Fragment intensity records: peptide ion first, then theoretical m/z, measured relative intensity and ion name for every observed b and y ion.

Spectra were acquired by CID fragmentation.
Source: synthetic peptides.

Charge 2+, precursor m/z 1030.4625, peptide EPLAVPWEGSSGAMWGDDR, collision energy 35
```text
411.224,2 [b(4)]
462.194,4 [y(4)]
510.292,13 [b(5)]
648.274,5 [y(5)]
775.820,31 [y(14)++]
779.314,5 [y(6)]
825.354,8 [y(15)++]
850.351,2 [y(7)]
860.873,4 [y(16)++]
907.373,4 [y(8)]
917.415,2 [y(17)++]
922.467,3 [b(8)]
965.941,1 [y(18)++]
994.405,3 [y(9)]
1081.437,2 [y(10)]
1138.458,11 [y(11)]
1267.501,5 [y(12)]
1412.651,1 [b(14)]
1453.580,2 [y(13)]
1550.633,100 [y(14)]
1598.731,1 [b(15)]
1649.701,4 [y(15)]
1720.738,1 [y(16)]
```

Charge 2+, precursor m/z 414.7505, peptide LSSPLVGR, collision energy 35
```text
175.119,7 [y(1)]
201.123,40 [b(2)]
232.140,13 [y(2)]
271.176,27 [y(5)++]
288.155,13 [b(3)]
314.692,87 [y(6)++]
331.209,20 [y(3)]
444.293,7 [y(4)]
541.346,73 [y(5)]
628.378,100 [y(6)]
715.410,13 [y(7)]
```

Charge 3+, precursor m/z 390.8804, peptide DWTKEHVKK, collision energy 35
```text
147.113,2 [y(1)]
256.171,3 [y(4)++]
275.208,5 [y(2)]
302.114,11 [b(2)]
320.692,2 [y(5)++]
374.276,6 [y(3)]
384.740,100 [y(6)++]
399.182,1 [b(6)++]
435.264,32 [y(7)++]
448.717,1 [b(7)++]
511.335,1 [y(4)]
512.764,13 [b(8)++]
528.303,3 [y(8)++]
640.378,1 [y(5)]
```

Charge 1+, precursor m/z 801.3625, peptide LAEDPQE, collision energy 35
```text
276.119,3 [y(2)]
373.172,100 [y(3)]
429.198,3 [b(4)]
488.199,21 [y(4)]
526.251,4 [b(5)]
617.241,8 [y(5)]
654.309,38 [b(6)]
688.278,2 [y(6)]
```